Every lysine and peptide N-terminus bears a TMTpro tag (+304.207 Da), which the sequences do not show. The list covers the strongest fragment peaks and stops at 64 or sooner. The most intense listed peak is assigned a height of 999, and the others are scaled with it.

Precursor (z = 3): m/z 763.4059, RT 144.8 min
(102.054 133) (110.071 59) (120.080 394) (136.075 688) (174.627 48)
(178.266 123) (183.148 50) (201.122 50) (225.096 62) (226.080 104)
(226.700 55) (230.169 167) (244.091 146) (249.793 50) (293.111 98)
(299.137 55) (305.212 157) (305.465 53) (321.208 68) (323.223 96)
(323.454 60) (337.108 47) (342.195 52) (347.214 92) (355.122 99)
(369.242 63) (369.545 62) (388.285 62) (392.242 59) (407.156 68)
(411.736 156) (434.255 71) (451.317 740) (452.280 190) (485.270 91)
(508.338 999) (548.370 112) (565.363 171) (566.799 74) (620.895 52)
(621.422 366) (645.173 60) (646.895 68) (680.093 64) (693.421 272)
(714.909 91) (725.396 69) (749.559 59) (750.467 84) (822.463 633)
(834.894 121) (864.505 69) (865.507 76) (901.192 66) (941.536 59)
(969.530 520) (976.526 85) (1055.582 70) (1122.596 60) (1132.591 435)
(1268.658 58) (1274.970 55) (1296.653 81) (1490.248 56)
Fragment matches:
mz,ion
102.054,immonium E
120.080,immonium F
136.075,immonium Y
226.080,int EN-H2O
244.091,int EN
293.111,int YE
305.212,tag ion
407.156,int YEN
451.317,y(1)
452.280,b(1)
508.338,y(2)
565.363,b(2)
621.422,y(3)
693.421,b(3)
750.467,y(4)
822.463,b(4)
864.505,y(5)
865.507,y(5) iso1
941.536,a(5)
969.530,b(5)
976.526,y(6)-NH3
1132.591,b(6)
Candidate: FLQEFYYENELGK (near certain)
Modifications: only the fixed ones | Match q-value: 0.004

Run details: Phosphoproteomics runs (pSer/pThr/pTyr) of TMT-labelled multiplexed samples, acquired in several TMT batches, each fractionated before LC-MS. Sample details: fraction: 7. Cleavage enzyme: trypsin. Fragment ions were generated by HCD.